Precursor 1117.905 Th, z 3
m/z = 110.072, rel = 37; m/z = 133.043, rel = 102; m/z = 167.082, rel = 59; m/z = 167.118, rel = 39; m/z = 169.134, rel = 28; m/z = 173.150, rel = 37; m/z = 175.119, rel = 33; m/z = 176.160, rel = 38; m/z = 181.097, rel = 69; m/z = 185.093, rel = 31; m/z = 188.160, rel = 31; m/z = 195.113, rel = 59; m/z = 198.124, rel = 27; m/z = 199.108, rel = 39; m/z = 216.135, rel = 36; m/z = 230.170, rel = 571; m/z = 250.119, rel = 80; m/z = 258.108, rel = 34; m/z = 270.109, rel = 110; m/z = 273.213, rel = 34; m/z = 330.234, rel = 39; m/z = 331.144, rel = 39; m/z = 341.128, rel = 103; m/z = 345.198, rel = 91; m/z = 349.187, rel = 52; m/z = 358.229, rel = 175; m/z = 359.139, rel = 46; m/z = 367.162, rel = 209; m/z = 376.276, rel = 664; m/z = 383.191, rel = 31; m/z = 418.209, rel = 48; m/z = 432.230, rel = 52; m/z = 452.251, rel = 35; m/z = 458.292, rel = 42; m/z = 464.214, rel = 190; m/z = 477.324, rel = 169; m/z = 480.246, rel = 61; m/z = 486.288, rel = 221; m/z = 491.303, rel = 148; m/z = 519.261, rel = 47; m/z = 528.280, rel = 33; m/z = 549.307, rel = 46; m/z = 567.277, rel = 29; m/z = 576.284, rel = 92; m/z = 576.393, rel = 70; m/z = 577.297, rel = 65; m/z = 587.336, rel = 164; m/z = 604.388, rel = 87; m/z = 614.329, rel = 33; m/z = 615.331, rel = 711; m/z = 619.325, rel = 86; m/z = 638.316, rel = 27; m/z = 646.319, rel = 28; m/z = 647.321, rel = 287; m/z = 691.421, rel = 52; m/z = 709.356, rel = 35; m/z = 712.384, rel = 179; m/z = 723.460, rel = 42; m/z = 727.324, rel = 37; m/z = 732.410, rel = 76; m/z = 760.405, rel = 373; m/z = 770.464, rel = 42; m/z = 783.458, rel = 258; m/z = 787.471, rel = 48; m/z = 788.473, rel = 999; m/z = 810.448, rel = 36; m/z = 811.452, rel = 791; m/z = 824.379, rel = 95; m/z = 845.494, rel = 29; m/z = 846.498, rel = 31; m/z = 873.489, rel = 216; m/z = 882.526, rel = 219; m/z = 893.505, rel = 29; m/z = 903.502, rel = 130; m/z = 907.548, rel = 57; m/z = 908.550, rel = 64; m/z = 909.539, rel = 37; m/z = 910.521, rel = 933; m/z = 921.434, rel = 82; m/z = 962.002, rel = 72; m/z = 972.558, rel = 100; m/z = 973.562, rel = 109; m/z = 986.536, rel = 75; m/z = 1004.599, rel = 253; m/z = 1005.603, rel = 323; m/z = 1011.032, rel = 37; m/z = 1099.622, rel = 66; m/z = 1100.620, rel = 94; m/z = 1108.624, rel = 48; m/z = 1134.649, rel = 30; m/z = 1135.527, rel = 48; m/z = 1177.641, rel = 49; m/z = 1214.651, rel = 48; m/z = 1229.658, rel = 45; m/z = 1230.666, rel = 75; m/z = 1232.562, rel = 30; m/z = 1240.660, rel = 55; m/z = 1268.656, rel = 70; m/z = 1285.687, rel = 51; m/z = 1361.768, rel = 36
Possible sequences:
1. (tmt)-QQEPVVPTC(cam)PPPGDLSAADLM(ox)DPSLDK(tmt) (confidence 99%)
Mods: a TMT 6/10/11-plex tag on the N-terminus, carbamidomethylation on C9, oxidation on M21 and a TMT 6/10/11-plex tag on K27 | Formula: C139[13C]8H237N33[15N]2O49S2 | Theoretical neutral mass: 3350.6780 Da | Matched intensity: 67% | Bonds covered: 14 of 26 | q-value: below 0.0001 | Protein: Obscurin (Obscn, A2AAJ9) | Residues: 5797-5823 | Observed mass: 3350.693 Da | Residues the ladder does not order: P7-T8, P10-M21
Fragment assignments:
- 376.276: y1+ +K(tmt)
- 491.303: y2+ +D
- 604.388: y3+ +L
- 691.421: y4+ +S
- 788.473: y5+ +P
- 903.502: y6+ +D
- 452.251: y6++
- 358.229: b1+ +(tmt)-Q
- 486.288: b2+ +Q
- 615.331: b3+ +E
- 712.384: b4+ +P
- 811.452: b5+ +V
- 910.521: b6+ +V
- 1108.624: b8+ +PT
- 1268.656: b9+ +C(cam)
- 770.464: y5-H2O+
- 986.536: y7-CH4SO+
- 1099.622: y8-CH4SO+
- 1214.651: y9-CH4SO+
- 1285.687: y10-CH4SO+
- 330.234: a1+
- 458.292: a2+
- 587.336: a3+
- 783.458: a5+
- 882.526: a6+
- 1240.660: a9+
- 167.082: internal-PS-H2O
- 167.118: internal-PP-CO
- 181.097: internal-PT-H2O
- 185.093: internal-PS
- 195.113: internal-PP
- 199.108: internal-PT
- 258.108: internal-QE
- 270.109: internal-PGD
- 341.128: internal-PTC(cam)-H2O
- 349.187: internal-PPPG
- 359.139: internal-PTC(cam)
- 367.162: internal-PPGD
- 383.191: internal-PGDL
- 464.214: internal-PPPGD
- 480.246: internal-PPGDL
- 567.277: internal-PPGDLS
- 577.297: internal-PPPGDL
- 133.043: imm. C(cam)
- 230.170: tag ion

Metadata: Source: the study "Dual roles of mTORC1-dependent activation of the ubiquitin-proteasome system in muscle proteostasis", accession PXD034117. The sample analysed here came from Mus musculus. Sample conditions: material: skeletal muscle. Protease: trypsin. Spectra were acquired on Q Exactive HF.